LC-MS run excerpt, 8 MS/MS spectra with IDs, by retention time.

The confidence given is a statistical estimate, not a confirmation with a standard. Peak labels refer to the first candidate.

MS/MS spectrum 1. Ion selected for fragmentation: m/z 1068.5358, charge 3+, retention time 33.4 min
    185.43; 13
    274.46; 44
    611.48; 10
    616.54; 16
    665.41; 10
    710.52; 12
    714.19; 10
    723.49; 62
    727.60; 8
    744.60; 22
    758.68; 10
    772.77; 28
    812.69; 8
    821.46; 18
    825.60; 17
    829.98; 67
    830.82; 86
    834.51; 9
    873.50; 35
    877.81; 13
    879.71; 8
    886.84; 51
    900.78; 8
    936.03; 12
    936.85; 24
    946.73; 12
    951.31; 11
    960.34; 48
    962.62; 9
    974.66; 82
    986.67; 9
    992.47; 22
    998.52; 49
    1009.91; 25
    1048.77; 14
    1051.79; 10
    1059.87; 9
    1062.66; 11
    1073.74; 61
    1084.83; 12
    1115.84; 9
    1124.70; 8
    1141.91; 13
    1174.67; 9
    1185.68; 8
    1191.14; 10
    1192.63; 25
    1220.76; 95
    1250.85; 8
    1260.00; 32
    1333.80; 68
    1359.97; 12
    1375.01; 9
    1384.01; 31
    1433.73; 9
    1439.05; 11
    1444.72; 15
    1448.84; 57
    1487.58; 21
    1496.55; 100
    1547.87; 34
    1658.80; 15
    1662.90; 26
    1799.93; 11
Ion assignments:
* 274.46 = y2 +VR
* 616.54 = y6
* 744.60 = y7 +Q
* 873.50 = y8 +E
* 974.66 = y9 +T
* 1073.74 = y10 +V
* 1220.76 = y11 +F
* 1333.80 = y12 +I
* 1448.84 = y13 +D
* 1547.87 = y14 +V
* 1662.90 = y15 +D
* 1799.93 = y16 +H
* 900.78 = y16(2+)
* 723.49 = y19(3+) +HTE
* 1141.91 = y20(2+) +D
* 1191.14 = y21(2+) +V
* 1260.00 = y22(2+) +H
* 1384.01 = y24(2+) +TF
* 1496.55 = y26(2+) +PQ
* 1174.67 = b10
* 936.03 = b16(2+)
* 1115.84 = b19(2+) +IFV
* 1250.85 = y22-H2O(2+)
* 1375.01 = y24-H2O(2+)
* 1062.66 = precursor-H2O(3+)
Top candidate: IVPQTFHVDHTEHDVDIFVTEQGVADVR
How sure: 90%
Alternative assignments: n/a
Monoisotopic mass: 3202.5683 Da; Cleavages seen: 19 of 27; Order not fixed by the main ion series: I1-V2, P3-Q4, T5-F6, T11-E12, G23-D26, V27-R28

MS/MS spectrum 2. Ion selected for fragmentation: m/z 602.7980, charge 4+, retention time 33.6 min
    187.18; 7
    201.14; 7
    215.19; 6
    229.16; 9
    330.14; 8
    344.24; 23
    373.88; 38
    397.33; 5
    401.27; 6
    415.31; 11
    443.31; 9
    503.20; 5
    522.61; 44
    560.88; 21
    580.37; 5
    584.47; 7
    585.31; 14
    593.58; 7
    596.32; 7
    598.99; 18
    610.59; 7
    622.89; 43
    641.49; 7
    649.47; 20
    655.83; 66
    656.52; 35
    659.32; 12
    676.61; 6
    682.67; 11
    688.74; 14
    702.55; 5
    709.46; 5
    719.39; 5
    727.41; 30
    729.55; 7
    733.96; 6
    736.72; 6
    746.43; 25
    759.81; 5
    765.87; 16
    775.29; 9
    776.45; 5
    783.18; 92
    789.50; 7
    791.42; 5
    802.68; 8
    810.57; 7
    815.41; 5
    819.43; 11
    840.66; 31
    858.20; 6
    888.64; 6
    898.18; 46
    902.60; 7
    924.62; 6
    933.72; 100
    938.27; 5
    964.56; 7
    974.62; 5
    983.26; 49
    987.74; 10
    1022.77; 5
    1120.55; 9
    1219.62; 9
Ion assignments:
* 649.47 = y5
* 746.43 = y6 +P
* 373.88 = y6(2+)
* 641.49 = y10(2+)
* 783.18 = y12(2+) +PW
* 522.61 = y12(3+)
* 840.66 = y13(2+) +D
* 560.88 = y13(3+)
* 898.18 = y14(2+) +D
* 598.99 = y14(3+)
* 933.72 = y15(2+) +A
* 622.89 = y15(3+)
* 983.26 = y16(2+) +V
* 655.83 = y16(3+)
* 727.41 = y18(3+) +DV
* 229.16 = b2 +LD
* 344.24 = b3 +D
* 443.31 = b4 +V
* 924.62 = y15-H2O(2+)
* 201.14 = a2
* 415.31 = a4
* 815.41 = a8
Top candidate: LDDVVADDPWLREHPPTFER at M+1
How sure: 99%
Alternative assignments: n/a
Monoisotopic mass: 2406.1604 Da; Cleavages seen: 10 of 19; Order not fixed by the main ion series: L1-D2, P9-W10, L11-H14, P16-R20

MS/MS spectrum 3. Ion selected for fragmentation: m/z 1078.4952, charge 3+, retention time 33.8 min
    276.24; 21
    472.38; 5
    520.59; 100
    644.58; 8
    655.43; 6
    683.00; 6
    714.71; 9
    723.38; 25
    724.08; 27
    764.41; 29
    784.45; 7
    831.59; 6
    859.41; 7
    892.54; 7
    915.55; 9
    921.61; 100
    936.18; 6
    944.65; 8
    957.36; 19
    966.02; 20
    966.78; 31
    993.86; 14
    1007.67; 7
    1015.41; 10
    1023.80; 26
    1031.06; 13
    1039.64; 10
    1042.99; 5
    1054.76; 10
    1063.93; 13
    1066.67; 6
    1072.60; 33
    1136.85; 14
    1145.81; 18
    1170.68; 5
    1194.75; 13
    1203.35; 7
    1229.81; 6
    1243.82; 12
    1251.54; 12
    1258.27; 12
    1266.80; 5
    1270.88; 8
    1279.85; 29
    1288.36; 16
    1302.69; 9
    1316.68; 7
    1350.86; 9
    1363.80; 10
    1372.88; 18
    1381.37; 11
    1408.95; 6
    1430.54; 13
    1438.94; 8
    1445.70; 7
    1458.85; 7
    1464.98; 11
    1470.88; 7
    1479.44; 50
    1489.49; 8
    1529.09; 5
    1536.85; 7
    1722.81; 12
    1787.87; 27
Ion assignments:
* 276.24 = y2 +TR
* 655.43 = y5 +SYE
* 784.45 = y6 +E
* 1039.64 = y8 +VR
* 520.59 = y8(2+)
* 1445.70 = y11 +QYD
* 723.38 = y11(2+)
* 831.59 = y13(2+) +TD
* 966.02 = y15(2+) +IR
* 644.58 = y15(3+)
* 1023.80 = y16(2+) +D
* 683.00 = y16(3+)
* 1145.81 = y18(2+) +ED
* 764.41 = y18(3+)
* 1203.35 = y19(2+) +D
* 1288.36 = y21(2+) +GL
* 859.41 = y21(3+)
* 1381.37 = y22(2+) +W
* 1438.94 = y23(2+) +D
* 1489.49 = y24(2+) +T
* 1054.76 = y26(3+) +AL
* 472.38 = b5
* 1302.69 = b12
* 1787.87 = b16
* 1479.44 = b25(2+)
* 1536.85 = y25-H2O(2+)
* 957.36 = y15-H2O(2+) or y15-NH3(2+)
* 1031.06 = y25(3+) or b18-H2O(2+)
Top candidate: AALTDWGLDEDDIRTDQYDVRESYETR at M+1
How sure: 99%
Alternative assignments: n/a
Monoisotopic mass: 3231.4592 Da; Cleavages seen: 15 of 26; Order not fixed by the main ion series: A2-L3, G7-L8, E10-D11, I13-R14, T15-D16, Q17-D19, V20-R21, S23-E25, T26-R27

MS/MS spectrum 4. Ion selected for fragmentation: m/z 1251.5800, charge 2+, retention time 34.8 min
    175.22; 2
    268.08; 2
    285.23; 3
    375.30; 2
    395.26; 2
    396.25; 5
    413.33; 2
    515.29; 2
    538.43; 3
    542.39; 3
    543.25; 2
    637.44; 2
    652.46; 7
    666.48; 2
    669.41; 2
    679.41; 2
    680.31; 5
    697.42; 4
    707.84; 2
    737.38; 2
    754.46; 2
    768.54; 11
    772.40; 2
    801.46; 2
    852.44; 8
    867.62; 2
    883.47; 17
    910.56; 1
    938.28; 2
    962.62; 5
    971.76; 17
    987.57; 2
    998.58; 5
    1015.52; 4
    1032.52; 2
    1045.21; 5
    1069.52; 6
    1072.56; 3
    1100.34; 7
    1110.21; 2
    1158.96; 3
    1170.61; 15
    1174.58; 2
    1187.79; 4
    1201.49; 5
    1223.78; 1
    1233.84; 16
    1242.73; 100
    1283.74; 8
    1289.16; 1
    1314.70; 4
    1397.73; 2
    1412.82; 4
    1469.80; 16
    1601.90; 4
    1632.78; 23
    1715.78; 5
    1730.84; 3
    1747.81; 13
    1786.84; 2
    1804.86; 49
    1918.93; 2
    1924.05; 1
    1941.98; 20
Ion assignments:
* 175.22 = y1 +R
* 375.30 = y3 +SI
* 538.43 = y4 +Y
* 637.44 = y5 +V
* 768.54 = y6 +M
* 883.47 = y7 +D
* 998.58 = y8 +D
* 1069.52 = y9 +A
* 1170.61 = y10 +T
* 1283.74 = y11 +L
* 1412.82 = y12 +E
* 1469.80 = y13 +G
* 1632.78 = y14 +Y
* 1747.81 = y15 +D
* 1804.86 = y16 +G
* 1941.98 = y17 +H
* 971.76 = y17(2+)
* 1045.21 = y18(2+) +F
* 285.23 = b3 +QGV
* 413.33 = b4 +Q
* 697.42 = b6 +FH
* 754.46 = b7 +G
* 1032.52 = b9 +DY
* 666.48 = b12(2+) +GEL
* 1730.84 = y15-NH3
* 1786.84 = y16-H2O
* 962.62 = y17-H2O(2+)
* 268.08 = b3-NH3
* 395.26 = b4-H2O
* 396.25 = b4-NH3
* 542.39 = b5-H2O
* 679.41 = b6-H2O
* 680.31 = b6-NH3
* 737.38 = b7-NH3
* 852.44 = b8-NH3
* 1015.52 = b9-NH3
* 1072.56 = b10-NH3
* 1201.49 = b11-NH3
* 1314.70 = b12-NH3
* 1601.90 = b15-NH3
* 1715.78 = b16-H2O
* 669.41 = a6
Top candidate: QGVQFHGDYGELTADDMVYSIR at M+1
How sure: 99%
Alternative assignments: n/a
Monoisotopic mass: 2500.1329 Da; Cleavages seen: 18 of 21; Order not fixed by the main ion series: Q1-V3, S20-I21

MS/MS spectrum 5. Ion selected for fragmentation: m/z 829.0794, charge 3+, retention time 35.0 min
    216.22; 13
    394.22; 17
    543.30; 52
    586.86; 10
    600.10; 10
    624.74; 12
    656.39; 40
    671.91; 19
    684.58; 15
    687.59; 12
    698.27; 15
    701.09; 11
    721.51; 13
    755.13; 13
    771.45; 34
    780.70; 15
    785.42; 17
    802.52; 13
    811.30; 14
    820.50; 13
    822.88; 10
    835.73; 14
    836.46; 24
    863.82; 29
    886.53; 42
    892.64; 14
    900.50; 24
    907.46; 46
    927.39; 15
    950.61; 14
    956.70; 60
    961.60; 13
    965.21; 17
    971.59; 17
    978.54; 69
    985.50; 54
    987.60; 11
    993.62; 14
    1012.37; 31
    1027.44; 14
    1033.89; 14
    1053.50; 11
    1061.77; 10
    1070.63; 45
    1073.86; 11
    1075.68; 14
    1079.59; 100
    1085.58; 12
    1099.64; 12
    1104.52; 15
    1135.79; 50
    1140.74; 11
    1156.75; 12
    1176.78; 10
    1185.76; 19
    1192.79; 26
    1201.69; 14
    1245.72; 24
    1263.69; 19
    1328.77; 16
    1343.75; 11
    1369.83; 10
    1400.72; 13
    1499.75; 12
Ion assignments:
* 543.30 = y5
* 656.39 = y6 +L
* 771.45 = y7 +D
* 886.53 = y8 +D
* 985.50 = y9 +V
* 863.82 = y16(2+)
* 956.70 = y18(2+) +GE
* 1070.63 = y20(2+) +DL
* 1185.76 = y22(2+) +TE
* 216.22 = b2 +NT
* 1400.72 = b13
* 701.09 = b13(2+)
* 1499.75 = b14 +V
* 971.59 = b18(2+)
* 1176.78 = y22-H2O(2+)
* 1075.68 = b20-H2O(2+)
* 822.88 = precursor-H2O(3+)
Top candidate: NTEDLGELRVSDAVVDDLPEAAR at M+1
How sure: 99%
Alternative assignments: n/a
Monoisotopic mass: 2483.2140 Da; Cleavages seen: 11 of 22; Order not fixed by the main ion series: D4-L5, G6-E7, L8-A13, P19-R23

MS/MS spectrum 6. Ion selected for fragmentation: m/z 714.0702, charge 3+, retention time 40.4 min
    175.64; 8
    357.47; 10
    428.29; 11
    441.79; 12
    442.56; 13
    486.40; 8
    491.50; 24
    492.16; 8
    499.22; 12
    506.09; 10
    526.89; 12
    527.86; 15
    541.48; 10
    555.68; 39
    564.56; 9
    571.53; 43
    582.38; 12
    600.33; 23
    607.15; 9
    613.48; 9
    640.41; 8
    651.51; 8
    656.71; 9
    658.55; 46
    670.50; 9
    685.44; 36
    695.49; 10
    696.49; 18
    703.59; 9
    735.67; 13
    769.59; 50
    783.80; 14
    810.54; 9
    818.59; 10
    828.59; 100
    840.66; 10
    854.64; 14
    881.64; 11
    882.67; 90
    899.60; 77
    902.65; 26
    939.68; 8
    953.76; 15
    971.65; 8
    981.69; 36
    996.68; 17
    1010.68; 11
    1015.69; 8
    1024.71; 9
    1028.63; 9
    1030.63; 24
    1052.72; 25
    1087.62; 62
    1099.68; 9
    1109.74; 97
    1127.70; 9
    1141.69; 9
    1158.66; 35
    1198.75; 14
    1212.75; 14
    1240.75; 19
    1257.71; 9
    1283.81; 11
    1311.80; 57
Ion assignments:
* 571.53 = y5
* 658.55 = y6 +S
* 828.59 = y8 +IG
* 899.60 = y9 +A
* 1030.63 = y10 +M
* 1087.62 = y11 +G
* 1158.66 = y12 +A
* 1257.71 = y13 +V
* 613.48 = b5
* 769.59 = b7 +VG
* 882.67 = b8 +I
* 981.69 = b9 +V
* 491.50 = b9(2+)
* 1052.72 = b10 +A
* 526.89 = b10(2+)
* 1109.74 = b11 +G
* 555.68 = b11(2+)
* 1240.75 = b12 +M
* 1311.80 = b13 +A
* 656.71 = b13(2+)
* 640.41 = y6-H2O
* 810.54 = y8-H2O
* 1141.69 = y12-NH3
* 695.49 = b6-NH3
* 854.64 = a8
Top candidate: IRETIVGIVAGMAIGSPALDR at M+1
How sure: 99%
Alternative assignments: n/a
Monoisotopic mass: 2138.1882 Da; Cleavages seen: 10 of 20; Order not fixed by the main ion series: I1-I5, V6-G7, I14-G15, P17-R21

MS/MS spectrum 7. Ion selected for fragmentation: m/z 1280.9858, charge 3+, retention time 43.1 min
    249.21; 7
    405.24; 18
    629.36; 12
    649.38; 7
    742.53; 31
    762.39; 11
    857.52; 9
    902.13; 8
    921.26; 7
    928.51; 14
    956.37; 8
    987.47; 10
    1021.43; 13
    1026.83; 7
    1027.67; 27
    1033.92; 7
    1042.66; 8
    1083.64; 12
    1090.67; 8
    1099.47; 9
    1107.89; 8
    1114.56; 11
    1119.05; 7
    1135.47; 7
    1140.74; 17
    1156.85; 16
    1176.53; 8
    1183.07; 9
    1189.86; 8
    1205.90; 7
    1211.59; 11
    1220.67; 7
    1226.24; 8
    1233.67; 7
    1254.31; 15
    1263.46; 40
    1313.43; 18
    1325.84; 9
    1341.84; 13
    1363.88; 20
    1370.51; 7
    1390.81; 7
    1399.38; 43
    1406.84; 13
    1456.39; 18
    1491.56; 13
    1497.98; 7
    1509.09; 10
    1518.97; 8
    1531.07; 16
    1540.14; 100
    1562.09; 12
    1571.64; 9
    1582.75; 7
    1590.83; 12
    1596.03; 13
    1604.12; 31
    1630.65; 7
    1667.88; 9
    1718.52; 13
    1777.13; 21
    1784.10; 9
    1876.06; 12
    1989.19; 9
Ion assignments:
* 629.36 = y5
* 742.53 = y6 +I
* 857.52 = y7 +D
* 928.51 = y8 +A
* 1027.67 = y9 +V
* 1140.74 = y10 +I
* 1406.84 = y12 +EH
* 1590.83 = y14 +AL
* 1777.13 = y16 +GE
* 1876.06 = y17 +V
* 1989.19 = y18 +I
* 1099.47 = y20(2+) +HA
* 1156.85 = y21(2+) +D
* 1313.43 = y24(2+) +TPD
* 1363.88 = y25(2+) +T
* 1399.38 = y26(2+) +A
* 1491.56 = y28(2+) +AL
* 1540.14 = y29(2+) +P
* 1604.12 = y30(2+) +E
* 1718.52 = y32(2+) +ID
* 405.24 = b3 +YIQ
* 762.39 = b6 +IDE
* 1114.56 = b10
* 1033.92 = b29(3+)
* 1784.10 = b33(2+)
* 1189.86 = b33(3+)
* 1531.07 = y29-H2O(2+)
* 1341.84 = b25-H2O(2+)
* 249.21 = a2
Top candidate: YIQIDEPALATTPDDHAIVGEALEHIVADIPEEVR at M+1
How sure: 99%
Alternative assignments: n/a
Monoisotopic mass: 3838.9265 Da; Cleavages seen: 21 of 34; Order not fixed by the main ion series: Y1-Q3, I4-D5, A8-L9, T12-D14, H16-A17, G20-E21, A22-L23, E24-H25, P31-E33, V34-R35

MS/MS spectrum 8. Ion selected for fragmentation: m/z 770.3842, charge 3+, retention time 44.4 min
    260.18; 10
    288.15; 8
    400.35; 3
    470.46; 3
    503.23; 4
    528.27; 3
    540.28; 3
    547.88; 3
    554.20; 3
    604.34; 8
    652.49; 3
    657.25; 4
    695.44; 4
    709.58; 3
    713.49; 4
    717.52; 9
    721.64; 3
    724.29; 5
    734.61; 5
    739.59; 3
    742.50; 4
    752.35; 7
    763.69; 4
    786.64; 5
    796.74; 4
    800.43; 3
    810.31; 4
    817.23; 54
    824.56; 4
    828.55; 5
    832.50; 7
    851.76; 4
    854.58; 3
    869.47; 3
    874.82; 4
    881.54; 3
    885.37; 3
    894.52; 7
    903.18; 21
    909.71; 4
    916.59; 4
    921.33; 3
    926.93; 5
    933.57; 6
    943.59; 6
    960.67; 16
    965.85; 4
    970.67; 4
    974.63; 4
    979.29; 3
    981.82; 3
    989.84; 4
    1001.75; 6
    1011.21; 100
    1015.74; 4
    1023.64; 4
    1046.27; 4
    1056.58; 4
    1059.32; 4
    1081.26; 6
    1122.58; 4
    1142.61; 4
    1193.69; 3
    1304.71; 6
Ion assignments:
* 503.23 = y5
* 604.34 = y6 +T
* 717.52 = y7 +L
* 832.50 = y8 +D
* 933.57 = y9 +T
* 1193.69 = y11 +FL
* 817.23 = y14(2+) +PWR
* 903.18 = y16(2+) +GD
* 960.67 = y17(2+) +D
* 1011.21 = y18(2+) +T
* 288.15 = b2 +TW
* 260.18 = a2
Top candidate: TWTDGDPWRFLTDLTAIGSR at M+1
How sure: 99%
Alternative assignments: n/a
Monoisotopic mass: 2307.1284 Da; Cleavages seen: 10 of 19; Order not fixed by the main ion series: T1-W2, G5-D6, P7-R9, F10-L11, A16-R20

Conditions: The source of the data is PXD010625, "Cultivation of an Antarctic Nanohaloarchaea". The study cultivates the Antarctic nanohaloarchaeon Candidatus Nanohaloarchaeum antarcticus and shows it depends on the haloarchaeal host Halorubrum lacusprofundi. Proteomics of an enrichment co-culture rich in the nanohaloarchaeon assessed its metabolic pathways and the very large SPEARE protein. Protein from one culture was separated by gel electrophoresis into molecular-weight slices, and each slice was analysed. Sample conditions: run type: fraction series; organism: Candidatus Nanohaloarchaeum antarcticus with Halorubrum lacusprofundi (enrichment co-culture); material: cells (whole cell protein extract); extract: SDS-PAGE gel slice, in-gel trypsin digest; fraction: gel slice 52-95 kDa. Proteins were subjected to digestion with trypsin. The mass spectrometer used for acquisition was Orbitrap Fusion Lumos. Fragment tolerance: 0.5 m/z.